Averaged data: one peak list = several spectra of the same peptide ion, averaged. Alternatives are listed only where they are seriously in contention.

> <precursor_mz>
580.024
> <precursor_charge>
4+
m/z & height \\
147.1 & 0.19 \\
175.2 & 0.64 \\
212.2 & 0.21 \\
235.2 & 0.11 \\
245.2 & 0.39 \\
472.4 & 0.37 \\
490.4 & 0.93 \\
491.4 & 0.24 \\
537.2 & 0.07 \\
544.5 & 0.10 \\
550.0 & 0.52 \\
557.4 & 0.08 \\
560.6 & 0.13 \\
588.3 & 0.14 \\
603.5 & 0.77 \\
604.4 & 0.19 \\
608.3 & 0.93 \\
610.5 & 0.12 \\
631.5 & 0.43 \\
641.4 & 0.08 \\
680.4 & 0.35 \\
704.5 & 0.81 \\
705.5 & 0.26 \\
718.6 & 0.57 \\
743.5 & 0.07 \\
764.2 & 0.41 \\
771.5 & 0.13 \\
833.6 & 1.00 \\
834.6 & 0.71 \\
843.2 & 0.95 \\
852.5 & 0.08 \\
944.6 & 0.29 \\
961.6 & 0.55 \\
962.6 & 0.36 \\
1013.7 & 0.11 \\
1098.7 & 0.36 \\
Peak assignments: y1 175.2, b2-NH3 245.2, y4 490.4, y4 M+1 491.4, y9 2+ 550.0, y5 603.5, y5 M+1 604.4, y15 3+ 608.3, b10 2+ 610.5, y10 2+ 631.5, y6 704.5, y6 M+1 705.5, y12 2+ 764.2, y7 833.6, y14 2+ 843.2, y8-NH3 944.6, y8 961.6, y8 M+1 962.6, y9 1098.7
Peptide candidates:
* FNFSHGTHQYHQETLDSLR (99%)
Elemental formula: C102H145N31O32; Calculated monoisotopic mass: 2316.0672 Da; Matched intensity: 74%

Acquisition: Organism(s): Zea mays. The fragments were produced by HCD. MS2 resolution: low (0.5 m/z tolerance).